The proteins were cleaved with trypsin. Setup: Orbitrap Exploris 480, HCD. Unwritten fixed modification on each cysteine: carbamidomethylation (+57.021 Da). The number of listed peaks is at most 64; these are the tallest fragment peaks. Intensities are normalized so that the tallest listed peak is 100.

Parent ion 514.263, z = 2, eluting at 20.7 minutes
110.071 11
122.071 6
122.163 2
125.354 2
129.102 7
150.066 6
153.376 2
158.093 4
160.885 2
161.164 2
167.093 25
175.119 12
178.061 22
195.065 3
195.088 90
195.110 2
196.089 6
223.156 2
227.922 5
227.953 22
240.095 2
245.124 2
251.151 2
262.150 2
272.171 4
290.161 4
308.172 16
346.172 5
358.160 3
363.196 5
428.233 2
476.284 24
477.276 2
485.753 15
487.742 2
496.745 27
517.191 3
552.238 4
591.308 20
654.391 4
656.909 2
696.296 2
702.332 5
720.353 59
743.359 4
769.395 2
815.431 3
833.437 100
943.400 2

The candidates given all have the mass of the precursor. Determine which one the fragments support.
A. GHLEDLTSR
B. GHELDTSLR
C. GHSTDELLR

A. The counts of b and y ions that match are 11 for A, 7 for B and 4 for C.

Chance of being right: 99%
Fragment matches: 175.119 [y1], 262.150 [y2], 363.196 [y3], 476.284 [y4], 591.308 [y5], 720.353 [y6], 833.437 [y7], 485.753 [y8^2], 195.088 [b2], 308.172 [b3], 552.238 [b5], 158.093 [y1-NH3], 245.124 [y2-NH3], 346.172 [y3-NH3], 815.431 [y7-H2O], 290.161 [b3-H2O], 167.093 [a2], 223.156 [int. HL-CO], 251.151 [int. HL], 358.160 [int. LED], 110.071 [immonium H], 196.089 [b2+i]